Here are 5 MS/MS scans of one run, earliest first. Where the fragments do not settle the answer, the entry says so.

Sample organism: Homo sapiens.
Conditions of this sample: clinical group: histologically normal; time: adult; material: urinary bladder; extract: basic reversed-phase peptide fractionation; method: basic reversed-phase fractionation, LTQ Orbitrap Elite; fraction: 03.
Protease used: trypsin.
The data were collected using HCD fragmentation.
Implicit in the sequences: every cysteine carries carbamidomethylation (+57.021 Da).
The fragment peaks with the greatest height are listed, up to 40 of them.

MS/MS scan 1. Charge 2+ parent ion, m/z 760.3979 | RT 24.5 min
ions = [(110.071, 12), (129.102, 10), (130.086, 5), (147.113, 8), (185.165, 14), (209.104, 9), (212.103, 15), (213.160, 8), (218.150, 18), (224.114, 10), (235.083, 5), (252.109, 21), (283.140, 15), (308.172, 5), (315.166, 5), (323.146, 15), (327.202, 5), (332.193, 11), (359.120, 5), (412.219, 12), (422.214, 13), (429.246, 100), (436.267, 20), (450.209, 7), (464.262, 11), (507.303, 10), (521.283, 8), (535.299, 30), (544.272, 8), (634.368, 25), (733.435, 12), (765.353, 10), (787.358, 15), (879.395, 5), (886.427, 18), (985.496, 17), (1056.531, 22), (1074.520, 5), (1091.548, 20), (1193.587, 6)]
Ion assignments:
429.246  y(4)
535.299  b(5)
634.368  b(6)
1056.531  y(10)
252.109  int. NH
436.267  a(4)
1091.548  b(10)
218.150  y(2)
886.427  y(8)
985.496  y(9)
323.146  int. NHA
283.140  int. PNA
212.103  int. PN
787.358  y(7)
185.165  a(2)
422.214  int. VNHA
110.071  imm. H
412.219  y(4)-NH3
733.435  b(7)
464.262  b(4)
332.193  y(3)
507.303  a(5)
129.102  y(1)-H2O
224.114  int. NH-CO
209.104  int. HA
147.113  y(1)
544.272  y(5)
213.160  b(2)
1193.587  y(11)
315.166  y(3)-NH3
359.120  int. NED
1074.520  b(10)-NH3
327.202  b(3)
308.172  int. HAV
130.086  y(1)-NH3
ID: IVNHAVVNEDPNAK (prob. 99%)

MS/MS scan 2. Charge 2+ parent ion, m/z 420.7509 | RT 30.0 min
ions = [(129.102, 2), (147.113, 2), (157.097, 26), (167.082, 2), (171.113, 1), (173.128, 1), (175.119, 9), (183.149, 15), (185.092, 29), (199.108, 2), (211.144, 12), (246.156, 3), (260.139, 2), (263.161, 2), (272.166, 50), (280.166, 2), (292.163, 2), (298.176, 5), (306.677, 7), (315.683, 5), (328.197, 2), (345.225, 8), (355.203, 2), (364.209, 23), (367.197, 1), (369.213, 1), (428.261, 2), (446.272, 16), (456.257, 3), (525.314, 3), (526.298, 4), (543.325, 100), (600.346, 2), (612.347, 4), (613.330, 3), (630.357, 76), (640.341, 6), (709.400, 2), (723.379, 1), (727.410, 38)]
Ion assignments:
543.325  y(5)
630.357  y(6)
272.166  y(5)²⁺
727.410  y(7)
185.092  int. PS
157.097  int. PS-CO
364.209  y(7)²⁺
446.272  y(4)
183.149  a(2)
211.144  b(2)
175.119  y(1)
345.225  y(3)
306.677  y(6)-H2O²⁺
315.683  y(6)²⁺
298.176  b(3)
612.347  y(6)-H2O
526.298  y(5)-NH3
246.156  y(2)
525.314  y(5)-H2O
613.330  y(6)-NH3
167.082  int. PS-H2O
263.161  y(5)-H2O²⁺
355.203  y(7)-H2O²⁺
428.261  y(4)-H2O
199.108  int. PT
709.400  y(7)-H2O
280.166  b(3)-H2O
328.197  y(3)-NH3
171.113  int. VA
369.213  int. PTVA
ID: LPSPTVAR (prob. 99%)

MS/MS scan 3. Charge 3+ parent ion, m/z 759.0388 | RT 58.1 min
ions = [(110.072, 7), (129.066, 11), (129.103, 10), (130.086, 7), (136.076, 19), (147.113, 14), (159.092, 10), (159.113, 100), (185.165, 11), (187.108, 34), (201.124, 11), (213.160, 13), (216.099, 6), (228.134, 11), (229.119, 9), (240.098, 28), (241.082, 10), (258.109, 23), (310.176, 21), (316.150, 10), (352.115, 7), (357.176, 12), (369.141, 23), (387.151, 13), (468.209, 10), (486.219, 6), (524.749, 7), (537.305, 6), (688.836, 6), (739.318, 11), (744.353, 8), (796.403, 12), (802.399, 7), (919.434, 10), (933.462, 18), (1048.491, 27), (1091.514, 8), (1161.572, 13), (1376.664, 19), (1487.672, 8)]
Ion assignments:
159.113  a(2)
187.108  b(2)
240.098  int. EQ-H2O
1048.491  y(8)
369.141  int. EQE-H2O
258.109  int. EQ
310.176  y(2)
1376.664  y(11)
136.076  imm. Y
933.462  y(7)
147.113  y(1)
387.151  int. EQE
1161.572  y(9)
796.403  y(6)
357.176  int. VEQ
228.134  int. VQ
201.124  int. VE-CO
316.150  b(3)
129.103  y(1)-H2O
229.119  int. VE
744.353  y(12)-NH3²⁺
110.072  imm. H
524.749  y(8)²⁺
130.086  y(1)-NH3
802.399  y(13)²⁺
216.099  int. QS
688.836  y(11)²⁺
537.305  y(4)
486.219  int. VEQE
ID: SVEQEVVQSQLN(deam)HCVNLYK (prob. 99%)

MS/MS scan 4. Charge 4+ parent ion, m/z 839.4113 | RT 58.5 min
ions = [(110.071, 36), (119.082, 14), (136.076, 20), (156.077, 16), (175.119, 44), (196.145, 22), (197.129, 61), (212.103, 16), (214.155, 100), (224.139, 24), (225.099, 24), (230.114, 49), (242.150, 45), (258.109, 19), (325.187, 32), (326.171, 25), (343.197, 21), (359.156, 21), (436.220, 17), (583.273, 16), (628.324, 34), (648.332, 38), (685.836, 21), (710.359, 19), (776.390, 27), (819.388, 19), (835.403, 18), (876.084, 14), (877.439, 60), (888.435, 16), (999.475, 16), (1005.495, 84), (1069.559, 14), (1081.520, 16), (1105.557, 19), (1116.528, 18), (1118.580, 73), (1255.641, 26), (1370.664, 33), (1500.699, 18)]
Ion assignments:
214.155  a(2)
1005.495  y(9)
1118.580  y(10)
877.439  y(8)
230.114  int. TQ
242.150  b(2)
175.119  y(1)
648.332  y(6)
110.071  imm. H
628.324  y(11)²⁺
1370.664  y(12)
325.187  b(3)-H2O
776.390  y(7)
1255.641  y(11)
326.171  b(3)-NH3
225.099  int. SH
224.139  b(2)-H2O
685.836  y(12)²⁺
359.156  int. TQE
343.197  b(3)
136.076  imm. Y
819.388  y(21)³⁺
1105.557  b(10)-H2O
258.109  int. QE
1116.528  y(19)²⁺
888.435  y(15)²⁺
212.103  int. TQ-H2O
583.273  b(5)-NH3
ID: QLTQELSVSHAQQEYLEN(deam)HIQTQSSALDR (prob. 90%)

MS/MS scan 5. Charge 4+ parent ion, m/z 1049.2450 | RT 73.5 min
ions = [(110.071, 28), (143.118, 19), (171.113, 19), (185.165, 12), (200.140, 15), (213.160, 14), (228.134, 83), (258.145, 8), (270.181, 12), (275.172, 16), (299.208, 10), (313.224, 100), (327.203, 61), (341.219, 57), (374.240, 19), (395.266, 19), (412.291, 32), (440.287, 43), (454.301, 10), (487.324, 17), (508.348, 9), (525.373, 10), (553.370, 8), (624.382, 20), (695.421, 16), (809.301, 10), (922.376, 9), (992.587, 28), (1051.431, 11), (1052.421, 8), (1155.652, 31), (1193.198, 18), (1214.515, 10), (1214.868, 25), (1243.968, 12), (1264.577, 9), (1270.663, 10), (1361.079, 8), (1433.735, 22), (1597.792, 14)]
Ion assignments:
313.224  a(4)
228.134  b(3)
327.203  int. GGIV
341.219  b(4)
440.287  b(5)
412.291  a(5)
1155.652  y(10)
992.587  y(9)
110.071  imm. H
1433.735  y(12)
624.382  y(5)
171.113  b(2)
143.118  a(2)
374.240  y(3)
487.324  y(4)
275.172  y(2)
695.421  y(6)
200.140  a(3)
213.160  int. IV
185.165  int. IV-CO
270.181  int. GIV
525.373  a(6)
258.145  y(2)-NH3
553.370  b(6)
ID: LGGIVLPNDGQCHLENNM(ox)YTMSHYYDYPSIAHLVQK (prob. 45%); LGGIVLPNDGQCHLENNMYTM(ox)SHYYDYPSIAHLVQK (prob. 45%)
The doubt is over which residue is modified.